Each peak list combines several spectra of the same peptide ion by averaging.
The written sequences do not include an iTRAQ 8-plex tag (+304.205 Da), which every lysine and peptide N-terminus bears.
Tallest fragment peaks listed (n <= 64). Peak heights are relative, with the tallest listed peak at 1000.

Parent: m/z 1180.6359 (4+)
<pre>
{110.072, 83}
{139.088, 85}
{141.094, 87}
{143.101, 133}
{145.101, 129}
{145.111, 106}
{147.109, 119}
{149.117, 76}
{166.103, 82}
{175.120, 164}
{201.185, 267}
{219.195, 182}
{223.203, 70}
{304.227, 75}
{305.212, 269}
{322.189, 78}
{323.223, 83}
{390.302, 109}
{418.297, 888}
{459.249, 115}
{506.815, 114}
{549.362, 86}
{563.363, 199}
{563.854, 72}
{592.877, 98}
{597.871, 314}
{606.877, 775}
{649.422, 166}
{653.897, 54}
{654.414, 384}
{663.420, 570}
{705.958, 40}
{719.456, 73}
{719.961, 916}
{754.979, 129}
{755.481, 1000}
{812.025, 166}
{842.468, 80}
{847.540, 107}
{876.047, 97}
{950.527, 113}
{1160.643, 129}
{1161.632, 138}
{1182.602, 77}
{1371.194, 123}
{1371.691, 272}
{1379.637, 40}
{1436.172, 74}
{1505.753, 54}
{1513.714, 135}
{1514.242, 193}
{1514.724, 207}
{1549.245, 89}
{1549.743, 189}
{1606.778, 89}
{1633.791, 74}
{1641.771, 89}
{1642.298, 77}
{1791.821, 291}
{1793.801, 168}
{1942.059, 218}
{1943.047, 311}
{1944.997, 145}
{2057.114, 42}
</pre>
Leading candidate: KTSSLSILAIAGVEPYQEKPGEEYMNEAQLAHFR
Probability: 90%
Could also be: none found
Modified residues: only the fixed ones | Chemical formula: C190[13C]21H336N53[15N]3O63S | Bonds covered: 14 of 33 | Protein's organism: Escherichia coli
Fragment ions:
175.120,y1
322.189,y2
459.249,y3
842.468,y7
1791.821,y15
1549.245,y24²⁺
506.815,b4²⁺
563.363,b5²⁺
606.877,b6²⁺
663.420,b7²⁺
719.961,b8²⁺
755.481,b9²⁺
812.025,b10²⁺
847.540,b11²⁺
876.047,b12²⁺
597.871,b6-H2O²⁺
654.414,b7-H2O²⁺
950.527,internal-PYQEK
110.072,Imm-H
305.212,intact tag
1549.743,y24²⁺ 13C

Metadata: The origin of the sample is Escherichia coli. The experiment used HCD for fragmentation.